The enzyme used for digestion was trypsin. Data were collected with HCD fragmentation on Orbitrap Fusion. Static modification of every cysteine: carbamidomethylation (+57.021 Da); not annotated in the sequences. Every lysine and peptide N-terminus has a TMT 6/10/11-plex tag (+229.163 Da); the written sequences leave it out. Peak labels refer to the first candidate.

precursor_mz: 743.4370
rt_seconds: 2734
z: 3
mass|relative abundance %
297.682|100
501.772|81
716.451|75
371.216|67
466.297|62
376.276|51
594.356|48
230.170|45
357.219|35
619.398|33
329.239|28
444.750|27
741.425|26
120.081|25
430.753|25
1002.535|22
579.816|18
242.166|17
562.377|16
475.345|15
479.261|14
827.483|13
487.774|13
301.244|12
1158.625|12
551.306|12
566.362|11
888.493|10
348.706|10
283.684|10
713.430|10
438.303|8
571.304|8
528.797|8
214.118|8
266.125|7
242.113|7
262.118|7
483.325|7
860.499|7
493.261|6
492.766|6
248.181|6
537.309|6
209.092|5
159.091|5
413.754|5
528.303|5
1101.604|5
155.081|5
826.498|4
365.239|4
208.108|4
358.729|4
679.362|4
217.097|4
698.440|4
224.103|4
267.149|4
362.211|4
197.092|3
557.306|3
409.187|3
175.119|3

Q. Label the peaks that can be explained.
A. 297.682 [b3 2+]; 501.772 [b6 2+]; 716.451 [y5]; 371.216 [b4 2+]; 466.297 [b2]; 376.276 [y1]; 594.356 [b3]; 230.170 [tag ion]; 619.398 [y4]; 329.239 [b1]; 444.750 [b5 2+]; 741.425 [b4]; 120.081 [F immonium]; 1002.535 [b6]; 579.816 [b8 2+]; 562.377 [y3]; 475.345 [y2]; 827.483 [y6-NH3]; 301.244 [a1]; 1158.625 [b8]; 551.306 [b7 2+]; 566.362 [a3]; 888.493 [b5]; 713.430 [a4]; 438.303 [a2]; 571.304 [b8-NH3 2+]; 214.118 [int. NV]; 266.125 [int. HQ]; 242.113 [int. PGS]; 262.118 [int. FN]; 860.499 [a5]; 493.261 [b6-NH3 2+]; 492.766 [b6-H2O 2+]; 413.754 [y6-H2O 2+]; 1101.604 [b7]; 155.081 [int. PG]; 826.498 [y6-H2O]; 358.729 [y5 2+]; 698.440 [y5-H2O]; 224.103 [int. PGS-H2O]; 362.211 [b4-H2O 2+]; 409.187 [int. FFN]

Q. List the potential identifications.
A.
1. VHQFFNVGLIQPGSVK | secure